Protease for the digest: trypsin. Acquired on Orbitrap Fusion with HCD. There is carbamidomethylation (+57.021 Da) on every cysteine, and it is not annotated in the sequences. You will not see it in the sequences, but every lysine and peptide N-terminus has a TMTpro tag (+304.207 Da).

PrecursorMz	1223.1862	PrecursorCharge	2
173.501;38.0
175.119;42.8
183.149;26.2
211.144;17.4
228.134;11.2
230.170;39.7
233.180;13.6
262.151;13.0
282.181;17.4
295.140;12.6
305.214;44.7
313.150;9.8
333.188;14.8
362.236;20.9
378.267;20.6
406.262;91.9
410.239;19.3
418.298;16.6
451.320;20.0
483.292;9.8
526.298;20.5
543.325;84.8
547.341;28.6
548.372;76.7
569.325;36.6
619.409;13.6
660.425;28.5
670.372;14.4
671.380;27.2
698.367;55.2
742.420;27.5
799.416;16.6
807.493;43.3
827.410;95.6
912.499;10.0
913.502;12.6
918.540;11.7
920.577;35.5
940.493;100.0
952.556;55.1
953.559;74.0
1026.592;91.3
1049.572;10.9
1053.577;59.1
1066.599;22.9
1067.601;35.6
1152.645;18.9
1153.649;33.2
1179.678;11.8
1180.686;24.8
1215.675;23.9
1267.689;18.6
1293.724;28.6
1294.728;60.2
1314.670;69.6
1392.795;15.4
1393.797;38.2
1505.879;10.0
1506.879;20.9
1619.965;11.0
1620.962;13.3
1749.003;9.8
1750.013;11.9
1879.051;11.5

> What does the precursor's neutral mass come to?
2444.358 Da; that is (m/z − 1.00728) times 2.

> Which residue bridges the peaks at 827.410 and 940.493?
Gap 113.083: leucine or isoleucine (L/I), residue mass 113.084.

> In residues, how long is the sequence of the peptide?
A total of 19 residues.

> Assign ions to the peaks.
ion	m/z
b5	940.493
b4	827.410
b1	406.262
y5	543.325
b6	1053.577
b3	698.367
y9	952.556
tag ion	305.214
y1	175.119
b2	569.325
y12	1293.724
y7	742.420
y6	671.380
int(PI-CO)	183.149
y10	1066.599
a1	378.267
y5-NH3	526.298
int(PIAQ)	410.239
b7	1152.645
int(PI)	211.144
int(PIA)	282.181
a4	799.416
y13	1392.795
y3	333.188
a3	670.372
y2	262.151
y11	1179.678
int(NL)	228.134
y10-NH3	1049.572
a5	912.499
y14	1505.879

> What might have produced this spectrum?
TYEELLVNLNPIAQPLASR
ID confidence: near certain, 99%

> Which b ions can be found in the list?
b1, b2, b3, b4, b5, b6 and b7.

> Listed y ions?
y1, y2, y3, y5, y6, y7, y9, y10, y11, y12, y13 and y14.

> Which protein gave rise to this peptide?
H/ACA ribonucleoprotein complex subunit 2 (Nhp2, A6HE60), residues 23 to 41.